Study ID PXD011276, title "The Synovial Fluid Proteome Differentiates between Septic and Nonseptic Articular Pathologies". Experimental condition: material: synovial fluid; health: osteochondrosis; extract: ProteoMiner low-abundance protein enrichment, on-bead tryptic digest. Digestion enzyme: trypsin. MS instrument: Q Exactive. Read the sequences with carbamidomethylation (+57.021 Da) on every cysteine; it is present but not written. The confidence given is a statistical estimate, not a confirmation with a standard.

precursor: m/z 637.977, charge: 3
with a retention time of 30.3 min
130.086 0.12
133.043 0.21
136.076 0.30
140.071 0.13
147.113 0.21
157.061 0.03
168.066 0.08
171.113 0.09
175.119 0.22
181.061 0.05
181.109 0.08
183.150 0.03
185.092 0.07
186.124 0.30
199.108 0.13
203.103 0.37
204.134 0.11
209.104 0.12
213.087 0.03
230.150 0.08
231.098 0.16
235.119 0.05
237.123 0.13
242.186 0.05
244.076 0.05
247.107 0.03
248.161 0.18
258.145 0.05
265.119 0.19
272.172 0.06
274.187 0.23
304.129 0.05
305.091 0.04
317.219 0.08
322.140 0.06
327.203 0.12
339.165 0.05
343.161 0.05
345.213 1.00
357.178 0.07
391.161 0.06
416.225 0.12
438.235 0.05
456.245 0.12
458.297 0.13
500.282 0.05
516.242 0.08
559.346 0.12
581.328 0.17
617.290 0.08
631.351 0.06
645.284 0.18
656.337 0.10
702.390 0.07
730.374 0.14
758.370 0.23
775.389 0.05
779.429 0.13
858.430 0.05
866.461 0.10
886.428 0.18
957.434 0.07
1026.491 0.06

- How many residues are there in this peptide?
  It contains 16 residues.

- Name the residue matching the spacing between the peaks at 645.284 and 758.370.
  A residue mass of 113.084, that of leucine or isoleucine (L/I), matches the observed gap of 113.086.

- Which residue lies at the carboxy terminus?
  K, lysine.

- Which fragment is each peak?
  m/z 147.113: y1
m/z 248.161: y2
m/z 345.213: y3
m/z 458.297: y4
m/z 559.346: y5
m/z 779.429: y7
m/z 866.461: y8
m/z 1026.491: y9
m/z 231.098: b2
m/z 516.242: b4
m/z 645.284: b5
m/z 758.370: b6
m/z 886.428: b7
m/z 130.086: y1-NH3
m/z 230.150: y2-H2O
m/z 327.203: y3-H2O
m/z 213.087: b2-H2O
m/z 203.103: a2
m/z 617.290: a5
m/z 730.374: a6
m/z 858.430: a7
m/z 171.113: int. PT-CO
m/z 199.108: int. PT
m/z 237.123: int. YT-CO
m/z 247.107: int. YT-H2O
m/z 265.119: int. YT
m/z 304.129: int. GYT-H2O
m/z 305.091: int. CSG
m/z 322.140: int. GYT
m/z 133.043: imm C(cam)
m/z 136.076: imm Y

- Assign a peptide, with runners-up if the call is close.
  TEEREIQCSGYTLPTK
P(correct): 0.99